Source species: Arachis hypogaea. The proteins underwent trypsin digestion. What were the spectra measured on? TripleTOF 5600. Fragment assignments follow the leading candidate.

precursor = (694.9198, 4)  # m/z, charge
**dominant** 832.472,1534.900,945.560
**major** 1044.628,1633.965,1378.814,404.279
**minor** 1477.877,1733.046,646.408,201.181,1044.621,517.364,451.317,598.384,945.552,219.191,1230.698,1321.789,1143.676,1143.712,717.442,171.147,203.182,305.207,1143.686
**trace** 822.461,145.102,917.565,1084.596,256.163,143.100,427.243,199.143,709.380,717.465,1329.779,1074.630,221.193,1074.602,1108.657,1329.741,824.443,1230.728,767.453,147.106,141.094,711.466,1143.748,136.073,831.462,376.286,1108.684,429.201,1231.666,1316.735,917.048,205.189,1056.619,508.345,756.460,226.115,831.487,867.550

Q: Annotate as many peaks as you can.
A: 451.317 is y1, 598.384 is y2, 711.466 is y3, 1108.657 is y7, 1321.789 is y9, 1378.814 is y10, 1477.877 is y11, 1534.900 is y12, 1633.965 is y13, 1733.046 is y14, 404.279 is b1, 517.364 is b2, 646.408 is b3, 717.442 is b4, 832.472 is b5, 945.560 is b6, 1044.621 is b7, 1143.686 is b8, 376.286 is a1, 917.565 is a6, 171.147 is int. VV-CO, 199.143 is int. VV, 256.163 is int. VVG

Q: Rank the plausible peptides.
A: (+304.21)-VLEADIVVVGVGGRPQTALFK(+304.21)
Posterior probability: 0.99